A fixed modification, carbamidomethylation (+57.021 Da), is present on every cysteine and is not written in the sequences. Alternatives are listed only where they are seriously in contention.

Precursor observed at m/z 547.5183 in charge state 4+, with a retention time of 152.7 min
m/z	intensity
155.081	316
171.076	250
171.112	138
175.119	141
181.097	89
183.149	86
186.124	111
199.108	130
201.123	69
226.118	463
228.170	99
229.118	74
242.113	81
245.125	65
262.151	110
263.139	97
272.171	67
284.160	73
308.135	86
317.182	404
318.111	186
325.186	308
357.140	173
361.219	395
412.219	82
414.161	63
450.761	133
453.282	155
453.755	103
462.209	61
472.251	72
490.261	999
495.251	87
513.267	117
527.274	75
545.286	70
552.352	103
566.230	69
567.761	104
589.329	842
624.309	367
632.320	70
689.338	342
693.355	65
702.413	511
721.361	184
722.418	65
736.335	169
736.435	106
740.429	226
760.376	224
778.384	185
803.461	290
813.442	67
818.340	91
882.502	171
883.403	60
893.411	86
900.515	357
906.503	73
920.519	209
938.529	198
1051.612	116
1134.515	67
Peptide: GPLGKP(+15.99)GLP(+15.99)GM(+15.99)P(+15.99)GADGPP(+15.99)GHP(+15.99)GK
Match confidence: 70%
Alternative assignments: anything else (30%)
Observed mass: 2186.044 Da
Explained peaks:
155.081	316	b(2)
171.076	250	n/a
171.112	138	n/a
175.119	141	n/a
181.097	89	n/a
183.149	86	n/a
186.124	111	y(2)-H2O
199.108	130	n/a
201.123	69	n/a
226.118	463	n/a
228.170	99	n/a
229.118	74	n/a
242.113	81	int(P(+15.99)GA)
245.125	65	n/a
262.151	110	n/a
263.139	97	n/a
272.171	67	n/a
284.160	73	int(P(+15.99)GL)
308.135	86	int(P(+15.99)GH)
317.182	404	y(3)
318.111	186	int(P(+15.99)GM(+15.99))
325.186	308	b(4)
357.140	173	int(P(+15.99)GAD)
361.219	395	n/a
412.219	82	n/a
414.161	63	int(P(+15.99)GADG)
450.761	133	n/a
453.282	155	b(5)
453.755	103	b(10)++
462.209	61	n/a
472.251	72	n/a
490.261	999	n/a
495.251	87	n/a
513.267	117	n/a
527.274	75	b(11)++
545.286	70	n/a
552.352	103	n/a
566.230	69	n/a
567.761	104	y(12)++
589.329	842	n/a
624.309	367	y(6)
632.320	70	n/a
689.338	342	n/a
693.355	65	n/a
702.413	511	n/a
721.361	184	y(7)
722.418	65	n/a
736.335	169	n/a
736.435	106	b(8)
740.429	226	n/a
760.376	224	n/a
778.384	185	y(8)
803.461	290	n/a
813.442	67	n/a
818.340	91	n/a
882.502	171	n/a
883.403	60	n/a
893.411	86	y(9)
900.515	357	n/a
906.503	73	b(10)
920.519	209	n/a
938.529	198	n/a
1051.612	116	n/a
1134.515	67	y(12)

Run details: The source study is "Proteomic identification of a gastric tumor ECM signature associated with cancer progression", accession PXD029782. The sample was prepared from Homo sapiens. The study characterizes the extracellular matrix proteome of human gastric mucosa to find ECM remodeling linked to gastric cancer. Tissue from nine gastric adenocarcinoma patients (tumor, normal mucosa about 1 cm away and normal mucosa about 5 cm away) was decellularized and analysed by label-free quantitative proteomics. Enzyme used for proteolysis: trypsin. The measurements used Q Exactive as the mass spectrometer and HCD for fragmentation.